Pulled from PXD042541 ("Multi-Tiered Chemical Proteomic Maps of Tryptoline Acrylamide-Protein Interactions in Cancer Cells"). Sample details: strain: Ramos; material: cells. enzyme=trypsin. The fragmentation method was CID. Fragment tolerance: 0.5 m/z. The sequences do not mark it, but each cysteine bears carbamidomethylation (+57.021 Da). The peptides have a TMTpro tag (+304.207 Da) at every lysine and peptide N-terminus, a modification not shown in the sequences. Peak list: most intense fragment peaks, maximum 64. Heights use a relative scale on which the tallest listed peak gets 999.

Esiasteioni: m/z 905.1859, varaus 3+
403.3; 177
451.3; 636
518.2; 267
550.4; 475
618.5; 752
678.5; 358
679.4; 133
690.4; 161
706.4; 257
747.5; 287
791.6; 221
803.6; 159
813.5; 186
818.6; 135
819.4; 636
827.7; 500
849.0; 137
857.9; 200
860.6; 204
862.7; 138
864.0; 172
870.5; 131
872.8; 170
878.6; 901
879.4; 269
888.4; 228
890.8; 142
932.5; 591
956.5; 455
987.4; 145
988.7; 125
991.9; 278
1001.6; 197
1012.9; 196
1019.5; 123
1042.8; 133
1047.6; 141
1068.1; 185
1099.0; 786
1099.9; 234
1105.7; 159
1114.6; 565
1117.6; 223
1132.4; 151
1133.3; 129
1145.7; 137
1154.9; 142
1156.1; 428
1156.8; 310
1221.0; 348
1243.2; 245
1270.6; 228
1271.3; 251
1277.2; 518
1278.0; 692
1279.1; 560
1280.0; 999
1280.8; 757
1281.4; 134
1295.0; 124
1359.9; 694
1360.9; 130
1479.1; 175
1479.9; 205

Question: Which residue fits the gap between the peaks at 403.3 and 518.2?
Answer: The residue mass of aspartate (D) is 115.0, which matches the gap of 114.9.

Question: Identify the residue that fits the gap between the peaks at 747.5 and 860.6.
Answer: It works out to 113.1, which fits leucine or isoleucine (L/I) (residue mass 113.1).

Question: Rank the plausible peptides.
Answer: TVLELQYVLDKLGDDEVR
Certainty: 0.99

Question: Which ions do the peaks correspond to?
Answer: y(3) 403.3 | y(9)(3+) 451.3 | y(4) 518.2 | b(3) or y(8)(2+) 618.5 | y(6) 690.4 | b(4) 747.5 | y(7) 803.6 | b(5) 860.6 | b(11)(2+) 956.5 | b(6) 988.7 | b(12)(2+) 1012.9 | b(14)(2+) 1099.0 | y(17)(2+) 1154.9 | b(15)(2+) 1156.1 | b(16)(2+) 1221.0 | b(17)(2+) 1270.6

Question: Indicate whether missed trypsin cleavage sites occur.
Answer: 1, after K11.

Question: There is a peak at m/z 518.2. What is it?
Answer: You are looking at y(4) at m/z 518.2, which corresponds to the last 4 residues (DEVR), charge 1+.

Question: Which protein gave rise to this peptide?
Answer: Caprin-1 (CAPRIN1, Q14444), residues 148 to 165.